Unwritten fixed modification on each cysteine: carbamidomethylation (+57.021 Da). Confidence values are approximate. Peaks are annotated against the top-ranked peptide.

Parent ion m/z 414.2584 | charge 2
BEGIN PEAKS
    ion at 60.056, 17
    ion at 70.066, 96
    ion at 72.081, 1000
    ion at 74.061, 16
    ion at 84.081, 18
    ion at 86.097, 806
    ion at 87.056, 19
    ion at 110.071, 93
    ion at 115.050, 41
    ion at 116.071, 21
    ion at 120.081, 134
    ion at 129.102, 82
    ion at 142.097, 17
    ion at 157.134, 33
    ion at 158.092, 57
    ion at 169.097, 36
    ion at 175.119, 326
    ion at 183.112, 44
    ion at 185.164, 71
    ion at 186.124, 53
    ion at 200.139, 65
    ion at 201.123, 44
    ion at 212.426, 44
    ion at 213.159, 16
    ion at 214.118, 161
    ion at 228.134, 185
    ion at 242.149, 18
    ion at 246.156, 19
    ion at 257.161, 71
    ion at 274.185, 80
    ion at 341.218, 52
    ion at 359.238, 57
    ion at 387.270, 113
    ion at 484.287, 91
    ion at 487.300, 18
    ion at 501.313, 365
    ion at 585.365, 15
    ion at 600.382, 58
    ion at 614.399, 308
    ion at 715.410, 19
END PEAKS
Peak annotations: 175.119 y1+, 274.185 y2+, 387.270 y3+, 501.313 y4+, 614.399 y5+, 115.050 b2+, 214.118 b3+, 158.092 y1-NH3+, 257.161 y2-NH3+, 484.287 y4-NH3+, 87.056 a2+, 186.124 a3+, 185.164 int VL-CO, 200.139 int LN-CO, 213.159 int VL, 228.134 int LN, 341.218 int LNI, 72.081 immonium V, 86.097 immonium L/I
Peptide: GGVLNIVR (confidence 99%)
Modifications: none | Precursor mass error: -0.3 ppm | Intensity explained: 81% | Bond coverage: 6 of 7 | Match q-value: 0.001 | Stretches of unproven order: none

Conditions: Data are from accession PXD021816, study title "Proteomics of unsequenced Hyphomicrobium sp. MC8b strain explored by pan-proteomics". Material from Hyphomicrobium sp. MC8b was analysed. Differential label-free shotgun proteomics of the unsequenced dichloromethane-degrading bacterium Hyphomicrobium sp. MC8b grown with dichloromethane or methanol as sole carbon source (five biological replicates each in the study), searched against a pan-proteome database of 13 Hyphomicrobium genomes. The aim was to identify proteins needed for dichloromethane degradation, notably the DcmA dehalogenase. The sample: strain: MC8b; material: cells; medium: mineral minimal medium; time: exponential phase; genome: PRJEB40967. The sample was digested using trypsin. Analysis was carried out on Q Exactive HF.